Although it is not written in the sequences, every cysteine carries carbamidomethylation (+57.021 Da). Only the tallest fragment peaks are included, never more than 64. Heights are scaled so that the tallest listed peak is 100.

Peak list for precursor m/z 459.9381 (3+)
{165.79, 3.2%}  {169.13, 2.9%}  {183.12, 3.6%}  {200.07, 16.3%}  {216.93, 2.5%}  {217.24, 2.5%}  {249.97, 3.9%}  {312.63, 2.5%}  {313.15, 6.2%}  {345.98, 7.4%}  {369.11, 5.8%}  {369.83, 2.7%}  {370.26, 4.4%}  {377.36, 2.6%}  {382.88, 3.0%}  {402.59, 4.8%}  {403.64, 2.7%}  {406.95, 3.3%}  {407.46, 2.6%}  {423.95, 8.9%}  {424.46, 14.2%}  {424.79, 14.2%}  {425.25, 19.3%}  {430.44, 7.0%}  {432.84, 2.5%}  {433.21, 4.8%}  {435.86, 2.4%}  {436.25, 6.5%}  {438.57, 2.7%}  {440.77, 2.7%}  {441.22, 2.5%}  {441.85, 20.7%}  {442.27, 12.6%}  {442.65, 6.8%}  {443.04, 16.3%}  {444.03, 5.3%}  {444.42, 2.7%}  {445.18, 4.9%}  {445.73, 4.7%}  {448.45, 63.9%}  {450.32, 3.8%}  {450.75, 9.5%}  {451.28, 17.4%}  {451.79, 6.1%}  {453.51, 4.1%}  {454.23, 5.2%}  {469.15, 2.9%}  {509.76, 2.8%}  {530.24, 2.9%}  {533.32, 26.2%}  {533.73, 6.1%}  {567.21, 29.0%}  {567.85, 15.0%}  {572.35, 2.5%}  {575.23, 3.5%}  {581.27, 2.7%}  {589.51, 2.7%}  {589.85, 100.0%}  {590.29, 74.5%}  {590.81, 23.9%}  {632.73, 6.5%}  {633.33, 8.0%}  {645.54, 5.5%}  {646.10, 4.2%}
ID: AQLQLAEIKHAR
Estimated probability: 99%
Modified residues: none; Elemental formula: C60H104N20O17; Intensity explained: 29%; Bond coverage: 4 of 11
Peak labels:
m/z 200.07: b2
m/z 425.25: b8-H2O^2
m/z 441.22: b4
m/z 533.32: y9^2
m/z 567.21: b10^2
m/z 589.85: y10^2

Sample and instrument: Taxon: Arabidopsis thaliana. Sample conditions: strain: Col-0; material: seedlings; time: 12 days growth; extract: Strep-Tactin affinity purification of TST-AGO1 complexes. The digesting enzyme was trypsin. The mass spectrometer used was Orbitrap Fusion, with CID as the fragmentation method. Low-resolution MS/MS; allow 0.5 m/z on fragment masses.